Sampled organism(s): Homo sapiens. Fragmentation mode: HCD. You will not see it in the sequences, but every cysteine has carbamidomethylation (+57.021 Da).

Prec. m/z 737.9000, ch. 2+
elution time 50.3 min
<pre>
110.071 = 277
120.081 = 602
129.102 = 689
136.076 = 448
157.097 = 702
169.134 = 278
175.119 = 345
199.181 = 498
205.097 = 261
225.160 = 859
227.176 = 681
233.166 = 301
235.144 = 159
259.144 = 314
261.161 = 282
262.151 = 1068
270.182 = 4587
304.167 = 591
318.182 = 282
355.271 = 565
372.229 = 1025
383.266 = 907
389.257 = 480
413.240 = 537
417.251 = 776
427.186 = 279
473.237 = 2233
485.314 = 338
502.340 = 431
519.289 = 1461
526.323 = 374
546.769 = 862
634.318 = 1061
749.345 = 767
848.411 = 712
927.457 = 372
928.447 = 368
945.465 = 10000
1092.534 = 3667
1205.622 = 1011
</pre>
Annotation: [(175.119, "y1"), (262.151, "y2"), (519.289, "y4"), (634.318, "y5"), (749.345, "y6"), (848.411, "y7"), (945.465, "y8"), (473.237, "y8 2+"), (1092.534, "y9"), (546.769, "y9 2+"), (1205.622, "y10"), (157.097, "b2"), (270.182, "b3"), (383.266, "b4"), (927.457, "y8-H2O"), (928.447, "y8-NH3"), (129.102, "a2"), (355.271, "a4"), (199.181, "internal-LL-CO"), (227.176, "internal-LL"), (233.166, "internal-LF-CO"), (261.161, "internal-LF"), (427.186, "internal-PVDD"), (120.081, "immonium F")]
Top hit: GVLLFPVDDKESR
Reliability: firm
Cleavages seen: 10 of 12
Organism: Homo sapiens